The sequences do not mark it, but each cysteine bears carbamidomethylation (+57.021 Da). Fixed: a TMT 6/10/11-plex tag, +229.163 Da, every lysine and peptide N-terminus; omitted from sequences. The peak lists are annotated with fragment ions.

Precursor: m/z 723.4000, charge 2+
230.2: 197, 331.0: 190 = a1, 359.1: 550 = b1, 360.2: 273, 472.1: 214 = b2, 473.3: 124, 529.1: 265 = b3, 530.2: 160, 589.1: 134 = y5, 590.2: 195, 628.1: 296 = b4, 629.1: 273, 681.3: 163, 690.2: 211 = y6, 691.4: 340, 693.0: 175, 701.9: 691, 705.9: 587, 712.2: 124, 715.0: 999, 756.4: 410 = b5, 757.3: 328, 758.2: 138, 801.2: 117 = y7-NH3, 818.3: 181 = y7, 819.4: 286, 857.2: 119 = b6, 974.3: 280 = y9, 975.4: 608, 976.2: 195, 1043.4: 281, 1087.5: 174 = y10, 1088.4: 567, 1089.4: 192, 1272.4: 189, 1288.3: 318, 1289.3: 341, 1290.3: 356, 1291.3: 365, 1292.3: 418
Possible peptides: {"ELGVQTGQTQR": "almost certain, 99%"}
Mods: only the fixed ones; Molecular formula: C57[13C]4H105N18[15N]O21; Calculated monoisotopic mass: 1444.7837 Da; Matched intensity: 26%; Cleavages seen: 6 of 10; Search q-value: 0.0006; Precursor neutral mass: 1444.785 Da

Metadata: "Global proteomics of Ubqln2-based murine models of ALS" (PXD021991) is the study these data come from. Species listed for the study: Homo sapiens and Mus musculus. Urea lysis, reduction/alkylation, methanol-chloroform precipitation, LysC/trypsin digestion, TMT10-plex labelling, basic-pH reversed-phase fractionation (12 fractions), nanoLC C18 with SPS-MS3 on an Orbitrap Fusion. Recorded for this sample: material: hippocampus; tmt channels: Ubqln2 knockout and wild type littermates mixed; method: TMT10-plex SPS-MS3, Orbitrap Fusion; fraction: 11. The proteins had been digested by trypsin. Ion dissociation was performed by CID. MS2 resolution: low (0.5 m/z tolerance).